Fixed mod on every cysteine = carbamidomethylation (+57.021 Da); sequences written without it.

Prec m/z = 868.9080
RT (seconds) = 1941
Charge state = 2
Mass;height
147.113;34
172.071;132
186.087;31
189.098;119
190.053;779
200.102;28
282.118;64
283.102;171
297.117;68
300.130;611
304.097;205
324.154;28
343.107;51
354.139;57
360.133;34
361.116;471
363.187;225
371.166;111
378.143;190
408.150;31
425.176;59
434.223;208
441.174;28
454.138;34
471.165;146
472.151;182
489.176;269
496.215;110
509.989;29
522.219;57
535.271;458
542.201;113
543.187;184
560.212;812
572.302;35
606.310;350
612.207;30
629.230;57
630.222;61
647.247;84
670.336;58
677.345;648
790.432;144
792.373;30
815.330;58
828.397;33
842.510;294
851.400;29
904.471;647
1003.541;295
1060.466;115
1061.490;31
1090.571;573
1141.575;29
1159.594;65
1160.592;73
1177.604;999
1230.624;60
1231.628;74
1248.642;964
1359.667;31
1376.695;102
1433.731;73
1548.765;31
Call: (ac)-M(ox)NGQASSVNIAATASEK [99%]
Mods: acetylation on the N-terminus and oxidation on M1
Elemental formula: C69H117N21O29S
Theoretical neutral mass: 1735.8047 Da
Intensity explained: 88%
Neutral mass: 1735.801 Da
Order taken from the database: S15-E16
Peak assignments: 147.11 (y1) | 172.07 (int. NG) | 186.09 (int. GQ) | 190.05 (b1) | 200.10 (int. QA) | 297.12 (b3-CH4SO) | 300.13 (int. NGQ) | 304.10 (b2) | 343.11 (b3-H2O) | 361.12 (b3) | 363.19 (y3) | 371.17 (int. NGQA) | 425.18 (b4-CH4SO) | 434.22 (y4) | 471.17 (b4-H2O) | 472.15 (b4-NH3) | 489.18 (b4) | 496.22 (b5-CH4SO) | 535.27 (y5) | 542.20 (b5-H2O) | 543.19 (b5-NH3) | 560.21 (b5) | 606.31 (y6) | 629.23 (b6-H2O) | 630.22 (b6-NH3) | 647.25 (b6) | 677.35 (y7) | 790.43 (y8) | 815.33 (b8-H2O) | 904.47 (y9) | 1003.54 (y10) | 1060.47 (b10) | 1090.57 (y11) | 1159.59 (y12-H2O) | 1160.59 (y12-H2O 13C) | 1177.60 (y12) | 1230.62 (y13-H2O) | 1231.63 (y13-H2O 13C) | 1248.64 (y13) | 1359.67 (y14-NH3) | 1376.70 (y14) | 1433.73 (y15)

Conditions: The sample comes from Homo sapiens. Method used for fragmentation: HCD.